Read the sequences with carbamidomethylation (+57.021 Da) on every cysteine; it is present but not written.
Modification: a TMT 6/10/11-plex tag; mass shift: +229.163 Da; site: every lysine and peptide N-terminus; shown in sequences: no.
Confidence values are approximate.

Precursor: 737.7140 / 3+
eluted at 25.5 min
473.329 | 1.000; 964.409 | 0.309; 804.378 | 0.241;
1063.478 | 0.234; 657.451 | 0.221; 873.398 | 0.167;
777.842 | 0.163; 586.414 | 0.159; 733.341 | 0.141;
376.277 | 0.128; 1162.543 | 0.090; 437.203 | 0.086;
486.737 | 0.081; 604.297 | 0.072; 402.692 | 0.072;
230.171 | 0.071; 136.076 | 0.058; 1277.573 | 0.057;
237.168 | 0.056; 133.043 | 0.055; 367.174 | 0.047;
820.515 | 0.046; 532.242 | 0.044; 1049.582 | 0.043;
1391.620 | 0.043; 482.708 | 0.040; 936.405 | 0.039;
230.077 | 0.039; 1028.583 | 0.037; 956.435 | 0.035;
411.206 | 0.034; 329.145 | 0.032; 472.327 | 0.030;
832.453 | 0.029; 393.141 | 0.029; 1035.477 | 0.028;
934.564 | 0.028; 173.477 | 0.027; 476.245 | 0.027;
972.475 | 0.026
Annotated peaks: 376.277: y1, 473.329: y2, 237.168: y2^2+, 586.414: y3, 657.451: y4, 820.515: y5, 934.564: y6, 1049.582: y7, 604.297: b3, 733.341: b4, 804.378: b5, 964.409: b6, 1063.478: b7, 1162.543: b8, 1277.573: b9, 1391.620: b10, 1035.477: a7, 230.077: internal DN, 329.145: internal QEA, 393.141: internal DNY, 133.043: immonium C(cam), 136.076: immonium Y, 230.171: whole tag
Leading candidate: DMQEACVVDNYALPK
Conf.: very strong
Mods: only the fixed ones | Formula: C90[13C]8H157N21[15N]2O30S2 | Calculated monoisotopic mass: 2210.1117 Da | Matched intensity: 76% | Cleavages seen: 12 of 14 | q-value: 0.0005 | From protein: 40S ribosomal protein S26 (CHLRE_16g682300v5, A0A2K3CV04) | Location: 52-66

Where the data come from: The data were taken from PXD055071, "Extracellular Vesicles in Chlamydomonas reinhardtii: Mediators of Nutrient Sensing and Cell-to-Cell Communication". Sample: Chlamydomonas reinhardtii. Sample details: material: extracellular vesicles from culture medium. Proteins were proteolysed with trypsin. Mass spectrometer: Orbitrap Fusion. Fragmentation method: HCD.